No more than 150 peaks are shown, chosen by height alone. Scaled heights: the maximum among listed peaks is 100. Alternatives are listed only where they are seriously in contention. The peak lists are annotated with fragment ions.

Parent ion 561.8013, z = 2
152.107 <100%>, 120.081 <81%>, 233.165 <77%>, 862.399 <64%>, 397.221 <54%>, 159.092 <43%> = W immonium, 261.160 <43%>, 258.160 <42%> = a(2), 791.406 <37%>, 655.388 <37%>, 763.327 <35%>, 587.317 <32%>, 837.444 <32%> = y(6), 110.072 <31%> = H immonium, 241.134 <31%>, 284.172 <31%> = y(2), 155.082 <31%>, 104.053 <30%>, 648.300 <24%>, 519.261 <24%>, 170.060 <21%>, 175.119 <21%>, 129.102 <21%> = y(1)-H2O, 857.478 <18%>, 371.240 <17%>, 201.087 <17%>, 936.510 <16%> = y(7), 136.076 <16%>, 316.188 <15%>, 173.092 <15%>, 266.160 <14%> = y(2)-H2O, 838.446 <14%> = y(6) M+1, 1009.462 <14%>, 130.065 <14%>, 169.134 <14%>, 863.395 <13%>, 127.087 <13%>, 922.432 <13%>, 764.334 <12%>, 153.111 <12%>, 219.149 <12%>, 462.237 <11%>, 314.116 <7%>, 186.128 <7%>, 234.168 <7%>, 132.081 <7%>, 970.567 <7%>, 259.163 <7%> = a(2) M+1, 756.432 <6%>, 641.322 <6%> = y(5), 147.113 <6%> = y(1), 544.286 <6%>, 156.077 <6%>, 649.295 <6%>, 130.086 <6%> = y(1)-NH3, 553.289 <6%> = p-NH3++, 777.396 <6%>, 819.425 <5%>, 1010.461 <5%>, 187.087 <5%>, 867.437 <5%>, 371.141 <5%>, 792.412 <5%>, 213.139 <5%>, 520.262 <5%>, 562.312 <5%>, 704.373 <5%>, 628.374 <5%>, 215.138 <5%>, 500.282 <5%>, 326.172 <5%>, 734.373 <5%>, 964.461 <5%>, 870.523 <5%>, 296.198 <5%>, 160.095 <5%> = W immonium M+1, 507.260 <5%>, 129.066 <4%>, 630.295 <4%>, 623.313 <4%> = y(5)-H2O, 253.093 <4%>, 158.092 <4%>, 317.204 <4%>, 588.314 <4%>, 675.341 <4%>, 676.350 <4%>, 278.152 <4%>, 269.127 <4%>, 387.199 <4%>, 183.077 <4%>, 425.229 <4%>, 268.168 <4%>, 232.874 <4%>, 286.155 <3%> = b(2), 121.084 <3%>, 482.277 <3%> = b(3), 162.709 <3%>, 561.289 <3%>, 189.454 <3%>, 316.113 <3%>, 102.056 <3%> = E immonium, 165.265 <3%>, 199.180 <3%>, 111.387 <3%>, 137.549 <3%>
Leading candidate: WVK[+68.0262]ELDHK [99%]
Matched intensity: 19%; Bond coverage: 5 of 7; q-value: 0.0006; Protein match: Aerobic C4-dicarboxylate transport protein (dctA, Q8X5M2); Residues: 401-408; Protein's organism: Escherichia coli
Likely co-fragmented peptide: IFVDEGPSMK [z=2] - 261.160 = b(2), 278.152 = y(2), 462.237 = y(4), 519.261 = y(5), 648.300 = y(6), 763.327 = y(7), 862.399 = y(8), 1009.462 = y(9)

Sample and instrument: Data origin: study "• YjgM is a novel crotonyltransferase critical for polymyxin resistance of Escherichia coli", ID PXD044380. Organism(s): Escherichia coli. Sample details: material: whole-cell protein; genotype: wild type; extract: crotonyl-lysine peptide enrichment. Digestion enzyme: trypsin. Acquisition details: instrument Q Exactive, fragmentation HCD.